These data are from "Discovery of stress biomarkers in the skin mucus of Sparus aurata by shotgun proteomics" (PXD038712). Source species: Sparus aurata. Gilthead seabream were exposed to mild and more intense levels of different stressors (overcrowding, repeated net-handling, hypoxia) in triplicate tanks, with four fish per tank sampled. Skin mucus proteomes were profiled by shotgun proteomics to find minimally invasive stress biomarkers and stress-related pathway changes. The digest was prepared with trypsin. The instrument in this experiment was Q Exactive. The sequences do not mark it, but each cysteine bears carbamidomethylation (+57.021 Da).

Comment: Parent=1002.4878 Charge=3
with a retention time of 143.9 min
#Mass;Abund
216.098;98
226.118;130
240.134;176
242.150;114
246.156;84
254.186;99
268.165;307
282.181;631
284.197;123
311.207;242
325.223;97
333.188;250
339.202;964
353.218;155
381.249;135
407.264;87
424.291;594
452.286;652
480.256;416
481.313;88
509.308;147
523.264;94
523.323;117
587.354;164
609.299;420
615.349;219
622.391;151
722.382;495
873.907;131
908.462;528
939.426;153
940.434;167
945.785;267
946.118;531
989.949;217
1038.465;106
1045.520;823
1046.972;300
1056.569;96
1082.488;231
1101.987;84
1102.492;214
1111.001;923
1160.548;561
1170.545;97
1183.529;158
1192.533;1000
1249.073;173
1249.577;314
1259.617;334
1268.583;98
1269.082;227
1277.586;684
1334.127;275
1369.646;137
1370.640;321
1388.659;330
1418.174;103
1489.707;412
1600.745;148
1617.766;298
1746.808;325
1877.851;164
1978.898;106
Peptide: VAPALGLYGANTMEQTEVDHWLEFSAR
Confidence: secure, 99%
Modified residues: none
Chemical formula: C134H201N35O42S
Error: +0.9 ppm
Bond coverage: 23 of 26
Peak assignments: y2 at 246.156; y3 at 333.188; y4 at 480.256; y5 at 609.299; y6 at 722.382; y7 at 908.462; y8 at 1045.520; y8++ at 523.264; y9 at 1160.548; y10 at 1259.617; y11 at 1388.659; y12 at 1489.707; y14++ at 873.907; y15 at 1877.851; y15++ at 939.426; y16 at 1978.898; y16++ at 989.949; y17++ at 1046.972; y18++ at 1082.488; y19++ at 1111.001; y20++ at 1192.533; y21++ at 1249.073; y22++ at 1277.586; y23++ at 1334.127; y24++ at 1369.646; y25++ at 1418.174; y25+++ at 945.785; b3 at 268.165; b4 at 339.202; b5 at 452.286; b6 at 509.308; b7 at 622.391; y11-H2O at 1370.640; y17-NH3++ at 1038.465; y19-H2O++ at 1101.987; y19-NH3++ at 1102.492; y20-H2O++ at 1183.529; y22-H2O++ at 1268.583; y22-NH3++ at 1269.082; a4 at 311.207; a5 at 424.291; a6 at 481.313; int NT at 216.098; int APA at 240.134; int ALG at 242.150; int PAL at 282.181; int LGL at 284.197; int APAL at 353.218; int PALGLY at 615.349; y25+++ isotope at 946.118; y21++ isotope at 1249.577